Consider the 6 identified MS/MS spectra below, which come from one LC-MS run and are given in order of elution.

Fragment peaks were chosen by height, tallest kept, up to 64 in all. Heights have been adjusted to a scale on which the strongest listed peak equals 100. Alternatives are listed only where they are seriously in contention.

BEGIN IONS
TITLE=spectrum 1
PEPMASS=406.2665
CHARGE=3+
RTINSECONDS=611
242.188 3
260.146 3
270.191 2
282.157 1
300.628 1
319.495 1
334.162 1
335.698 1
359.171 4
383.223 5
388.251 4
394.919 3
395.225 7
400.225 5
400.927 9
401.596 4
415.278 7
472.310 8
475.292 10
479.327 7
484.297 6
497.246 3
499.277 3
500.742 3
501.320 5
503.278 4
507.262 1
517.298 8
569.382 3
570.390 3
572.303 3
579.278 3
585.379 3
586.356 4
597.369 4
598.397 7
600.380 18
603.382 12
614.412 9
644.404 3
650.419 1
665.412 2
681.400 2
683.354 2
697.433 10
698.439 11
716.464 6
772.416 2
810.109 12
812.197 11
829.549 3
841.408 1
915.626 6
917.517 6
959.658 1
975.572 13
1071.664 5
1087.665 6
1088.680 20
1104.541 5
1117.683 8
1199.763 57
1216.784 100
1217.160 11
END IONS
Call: KMKIIKSLQK, 99%
Precursor error: +3.3 ppm | Bonds covered: 7 of 9 | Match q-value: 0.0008 | Stretches of unproven order: L8-K10
Marked peaks:
* 260.146 = b2
* 388.251 = b3
* 415.278 = b7^2
* 475.292 = y4
* 479.327 = y8^2
* 484.297 = b4-NH3
* 501.320 = b4
* 585.379 = y5-H2O
* 586.356 = y5-NH3
* 597.369 = b5-NH3
* 603.382 = y5
* 614.412 = b5
* 698.439 = y6-H2O
* 716.464 = y6
* 829.549 = b7
* 1071.664 = y9-NH3
* 1088.680 = y9
* 1216.784 = prec

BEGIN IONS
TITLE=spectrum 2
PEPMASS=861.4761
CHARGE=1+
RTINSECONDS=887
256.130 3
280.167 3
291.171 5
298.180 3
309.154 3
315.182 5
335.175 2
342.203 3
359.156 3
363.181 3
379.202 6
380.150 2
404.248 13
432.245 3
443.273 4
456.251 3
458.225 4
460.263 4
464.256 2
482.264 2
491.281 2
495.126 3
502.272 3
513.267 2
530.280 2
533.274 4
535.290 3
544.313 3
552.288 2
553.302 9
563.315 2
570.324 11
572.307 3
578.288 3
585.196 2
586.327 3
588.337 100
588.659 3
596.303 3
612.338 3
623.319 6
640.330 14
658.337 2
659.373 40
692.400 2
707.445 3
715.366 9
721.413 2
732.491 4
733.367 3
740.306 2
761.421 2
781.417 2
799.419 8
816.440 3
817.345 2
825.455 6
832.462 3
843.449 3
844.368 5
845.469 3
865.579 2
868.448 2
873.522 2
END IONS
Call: TTAPSLSGK, 99%
Precursor error: +9.8 ppm | Bonds covered: 7 of 8 | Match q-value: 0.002 | Stretches of unproven order: none
Marked peaks:
* 256.130 = internal-APS
* 280.167 = internal-PSL-H2O
* 291.171 = y3
* 298.180 = internal-PSL
* 404.248 = y4
* 458.225 = b5
* 491.281 = y5
* 553.302 = b6-H2O
* 570.324 = y6-H2O
* 588.337 = y6
* 640.330 = b7-H2O
* 658.337 = b7
* 659.373 = y7
* 715.366 = b8
* 843.449 = prec-H2O

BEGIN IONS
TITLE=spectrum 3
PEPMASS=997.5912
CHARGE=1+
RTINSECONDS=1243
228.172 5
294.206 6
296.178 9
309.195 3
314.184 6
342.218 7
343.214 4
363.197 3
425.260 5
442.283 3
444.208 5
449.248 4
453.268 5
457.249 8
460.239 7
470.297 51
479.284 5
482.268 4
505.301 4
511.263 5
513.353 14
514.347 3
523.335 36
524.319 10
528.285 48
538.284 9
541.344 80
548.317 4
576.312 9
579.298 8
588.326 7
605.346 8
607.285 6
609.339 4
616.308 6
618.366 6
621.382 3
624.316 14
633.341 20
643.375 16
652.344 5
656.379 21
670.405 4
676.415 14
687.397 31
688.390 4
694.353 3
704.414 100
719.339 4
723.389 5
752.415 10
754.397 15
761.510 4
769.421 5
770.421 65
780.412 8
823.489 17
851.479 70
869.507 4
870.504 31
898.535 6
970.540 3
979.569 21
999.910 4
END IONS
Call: VKNKAYFK, 99%
Precursor error: +8.3 ppm | Bonds covered: 7 of 7 | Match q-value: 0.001 | Stretches of unproven order: none
Marked peaks:
* 228.172 = b2
* 314.184 = internal-NKA
* 342.218 = b3
* 442.283 = internal-KNKA
* 457.249 = y3
* 511.263 = y4-NH3
* 513.353 = a5
* 523.335 = b5-H2O
* 524.319 = b5-NH3
* 528.285 = y4
* 541.344 = b5
* 656.379 = y5
* 676.415 = a6
* 687.397 = b6-NH3
* 688.390 = b6-NH3 isotope
* 704.414 = b6
* 770.421 = y6
* 823.489 = a7
* 851.479 = b7
* 898.535 = y7
* 979.569 = prec-H2O

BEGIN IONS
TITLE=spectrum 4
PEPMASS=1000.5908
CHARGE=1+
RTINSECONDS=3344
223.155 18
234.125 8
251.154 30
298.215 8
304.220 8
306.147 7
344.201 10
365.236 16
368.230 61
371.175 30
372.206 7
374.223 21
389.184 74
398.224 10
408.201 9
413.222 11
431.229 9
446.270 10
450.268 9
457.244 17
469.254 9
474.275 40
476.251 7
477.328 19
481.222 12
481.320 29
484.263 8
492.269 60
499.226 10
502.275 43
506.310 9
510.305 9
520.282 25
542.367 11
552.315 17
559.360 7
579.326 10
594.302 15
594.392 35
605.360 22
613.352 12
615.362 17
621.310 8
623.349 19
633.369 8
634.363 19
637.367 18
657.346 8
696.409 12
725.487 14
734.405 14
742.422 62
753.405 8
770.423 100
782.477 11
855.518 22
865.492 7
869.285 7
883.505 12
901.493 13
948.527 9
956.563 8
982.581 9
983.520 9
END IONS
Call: FASTILHLV, 99%
Precursor error: +8.2 ppm | Bonds covered: 7 of 8 | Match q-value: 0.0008 | Stretches of unproven order: F1-A2
Marked peaks:
* 306.147 = b3
* 368.230 = y3
* 389.184 = b4-H2O
* 477.328 = internal-ILHL
* 481.320 = y4
* 502.275 = b5-H2O
* 520.282 = b5
* 594.392 = y5
* 605.360 = a6
* 615.362 = b6-H2O
* 633.369 = b6
* 742.422 = a7
* 770.423 = b7
* 782.477 = y7
* 855.518 = a8
* 865.492 = b8-H2O
* 883.505 = b8
* 982.581 = prec-H2O

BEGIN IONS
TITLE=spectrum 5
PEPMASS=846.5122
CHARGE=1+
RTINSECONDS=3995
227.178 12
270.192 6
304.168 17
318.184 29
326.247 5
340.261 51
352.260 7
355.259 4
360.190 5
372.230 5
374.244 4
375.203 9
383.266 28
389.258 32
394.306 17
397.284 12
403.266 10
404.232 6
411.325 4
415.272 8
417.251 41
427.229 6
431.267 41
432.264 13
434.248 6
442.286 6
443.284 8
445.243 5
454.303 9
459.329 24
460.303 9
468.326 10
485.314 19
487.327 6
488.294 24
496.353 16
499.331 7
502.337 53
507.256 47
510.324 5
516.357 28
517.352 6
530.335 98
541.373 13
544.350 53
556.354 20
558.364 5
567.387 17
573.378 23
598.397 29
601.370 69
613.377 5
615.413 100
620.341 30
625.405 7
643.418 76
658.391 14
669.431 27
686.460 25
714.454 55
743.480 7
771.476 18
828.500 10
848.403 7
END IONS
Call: LLLFGVAGG, 98%
Precursor error: +4.5 ppm | Bonds covered: 7 of 8 | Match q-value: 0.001 | Stretches of unproven order: none
Marked peaks:
* 227.178 = b2
* 304.168 = internal-FGV
* 318.184 = internal-LFG
* 340.261 = b3
* 360.190 = y5
* 374.244 = internal-LLF
* 375.203 = internal-FGVA
* 417.251 = internal-LFGV
* 431.267 = internal-LLFG
* 432.264 = internal-LLFG isotope
* 459.329 = a4
* 487.327 = b4
* 507.256 = y6
* 516.357 = a5
* 517.352 = a5 isotope
* 544.350 = b5
* 620.341 = y7
* 625.405 = b6-H2O
* 643.418 = b6
* 686.460 = a7
* 714.454 = b7
* 743.480 = a8
* 771.476 = b8
* 828.500 = prec-H2O

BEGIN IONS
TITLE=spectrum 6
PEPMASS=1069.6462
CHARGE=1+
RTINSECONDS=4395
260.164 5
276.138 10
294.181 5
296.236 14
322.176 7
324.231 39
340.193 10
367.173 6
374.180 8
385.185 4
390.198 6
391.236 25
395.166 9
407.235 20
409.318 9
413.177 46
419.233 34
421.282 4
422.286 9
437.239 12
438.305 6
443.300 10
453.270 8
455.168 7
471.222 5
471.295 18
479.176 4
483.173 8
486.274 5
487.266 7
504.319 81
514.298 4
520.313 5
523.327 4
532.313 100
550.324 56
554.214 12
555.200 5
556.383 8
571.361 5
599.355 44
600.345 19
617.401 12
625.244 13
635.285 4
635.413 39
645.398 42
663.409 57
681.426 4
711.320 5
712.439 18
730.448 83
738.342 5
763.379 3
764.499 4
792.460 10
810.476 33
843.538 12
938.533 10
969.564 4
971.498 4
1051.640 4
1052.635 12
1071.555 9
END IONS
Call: EPLPLIFQI, 99%
Precursor error: +15.9 ppm | Bonds covered: 7 of 8 | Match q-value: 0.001 | Stretches of unproven order: E1-P2
Marked peaks:
* 260.164 = y2
* 276.138 = internal-FQ
* 324.231 = internal-LPL
* 340.193 = b3
* 407.235 = y3
* 419.233 = b4-H2O
* 421.282 = internal-PLPL
* 437.239 = b4
* 471.295 = internal-PLIF
* 520.313 = y4
* 532.313 = b5-H2O
* 550.324 = b5
* 599.355 = internal-PLIFQ
* 635.413 = a6
* 645.398 = b6-H2O
* 663.409 = b6
* 681.426 = internal-PLPLIF
* 730.448 = y6
* 792.460 = b7-H2O
* 810.476 = b7
* 843.538 = y7
* 938.533 = b8

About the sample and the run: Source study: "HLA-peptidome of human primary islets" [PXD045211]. Sampled organism(s): Homo sapiens. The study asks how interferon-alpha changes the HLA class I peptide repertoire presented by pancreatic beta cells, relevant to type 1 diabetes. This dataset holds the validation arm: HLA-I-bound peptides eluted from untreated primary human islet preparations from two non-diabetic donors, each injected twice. Recorded for this sample: material: pancreatic islets; clinical group: non-diabetic donor; treatment: none (untreated); extract: HLA class I-bound peptides (W6/32 immunoprecipitation). Data were acquired on peptides that had not been treated with a protease. Spectra were acquired on timsTOF SCP.